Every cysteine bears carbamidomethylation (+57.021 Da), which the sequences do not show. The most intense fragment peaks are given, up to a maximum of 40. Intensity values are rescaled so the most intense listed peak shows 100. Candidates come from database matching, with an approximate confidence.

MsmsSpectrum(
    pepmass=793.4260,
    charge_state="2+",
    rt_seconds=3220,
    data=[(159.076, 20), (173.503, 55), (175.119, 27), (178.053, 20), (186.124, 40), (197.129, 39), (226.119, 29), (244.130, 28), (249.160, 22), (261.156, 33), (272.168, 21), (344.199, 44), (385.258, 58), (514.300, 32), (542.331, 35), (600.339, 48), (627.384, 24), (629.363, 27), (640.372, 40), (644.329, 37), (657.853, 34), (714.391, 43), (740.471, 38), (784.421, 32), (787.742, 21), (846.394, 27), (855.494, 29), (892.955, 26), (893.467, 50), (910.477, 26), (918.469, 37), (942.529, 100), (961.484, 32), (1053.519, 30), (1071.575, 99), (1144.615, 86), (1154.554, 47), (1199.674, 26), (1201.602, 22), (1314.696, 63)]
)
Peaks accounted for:
175.119 → y1
385.258 → y3
514.300 → y4
627.384 → y5
740.471 → y6
855.494 → y7
942.529 → y8
1071.575 → y9
1199.674 → y10
600.339 → y10 2+
1314.696 → y11
657.853 → y11 2+
714.391 → y12 2+
159.076 → b2
644.329 → b6
846.394 → b8
1201.602 → b11
784.421 → parent-H2O 2+
244.130 → int DK
Leading candidate: SAIDKESDLLEPLR
ID confidence: confident, 99%
Modified residues: none
Molecular formula: C68H116N18O25
Theoretical neutral mass: 1584.8359 Da
Matched intensity: 51%
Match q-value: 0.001
Neutral mass: 1584.837 Da
Residues whose order the peaks leave open: S1-A2, P12-L13

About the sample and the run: For digestion, trypsin was used. The experiment used HCD for fragmentation.